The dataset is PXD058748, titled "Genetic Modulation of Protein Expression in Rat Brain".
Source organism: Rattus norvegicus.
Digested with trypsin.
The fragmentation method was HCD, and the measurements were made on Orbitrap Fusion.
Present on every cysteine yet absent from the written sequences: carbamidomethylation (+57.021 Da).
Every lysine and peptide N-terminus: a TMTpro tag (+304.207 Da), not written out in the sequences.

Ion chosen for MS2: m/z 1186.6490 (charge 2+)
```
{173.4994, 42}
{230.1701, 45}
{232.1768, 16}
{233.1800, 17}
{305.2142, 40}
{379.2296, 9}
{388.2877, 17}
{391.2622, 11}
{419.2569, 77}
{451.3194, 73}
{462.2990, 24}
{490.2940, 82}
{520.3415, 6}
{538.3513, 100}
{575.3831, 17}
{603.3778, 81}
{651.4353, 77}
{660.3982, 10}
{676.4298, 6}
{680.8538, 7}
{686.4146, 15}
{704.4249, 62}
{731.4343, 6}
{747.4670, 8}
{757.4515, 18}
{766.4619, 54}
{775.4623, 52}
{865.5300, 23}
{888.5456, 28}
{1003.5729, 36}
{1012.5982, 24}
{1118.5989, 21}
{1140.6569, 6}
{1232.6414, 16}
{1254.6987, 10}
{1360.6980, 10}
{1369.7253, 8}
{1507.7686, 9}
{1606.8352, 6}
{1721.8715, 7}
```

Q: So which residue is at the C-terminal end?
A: Lysine [K].

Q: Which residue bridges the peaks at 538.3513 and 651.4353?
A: Delta = 113.0840; match: leucine or isoleucine (L/I) (residue mass 113.0841).

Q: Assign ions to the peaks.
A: y1 +K = 451.3194 | y2 +S = 538.3513 | y3 +I = 651.4353 | y4 +D = 766.4619 | y5 +V = 865.5300 | y6 +F = 1012.5982 | y7 +Q = 1140.6569 | y8 +N = 1254.6987 | y9 +D = 1369.7253 | b1 +N = 419.2569 | b2 +A = 490.2940 | b3 +L = 603.3778 | b4 +T = 704.4249 | b5 +A = 775.4623 | b6 +L = 888.5456 | b7 +D = 1003.5729 | b8 +D = 1118.5989 | b9 +N = 1232.6414 | b10 +Q = 1360.6980 | b11 +F = 1507.7686 | b12 +V = 1606.8352 | b13 +D = 1721.8715 | y2-H2O = 520.3415 | b4-H2O = 686.4146 | b5-H2O = 757.4515 | a1 = 391.2622 | a2 = 462.2990 | a3 = 575.3831 | a4 = 676.4298 | a5 = 747.4670 | intact tag = 305.2142

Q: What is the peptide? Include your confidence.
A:
  NALTALDDNQFVDISK [very high]

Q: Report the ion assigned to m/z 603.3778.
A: Peak at m/z 603.3778, assigned b3: the first 3 residues (NAL), charge 1+.

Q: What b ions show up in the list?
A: b1, b2, b3, b4, b5, b6, b7, b8, b9, b10, b11, b12 and b13.

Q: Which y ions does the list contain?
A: y1, y2, y3, y4, y5, y6, y7, y8 and y9.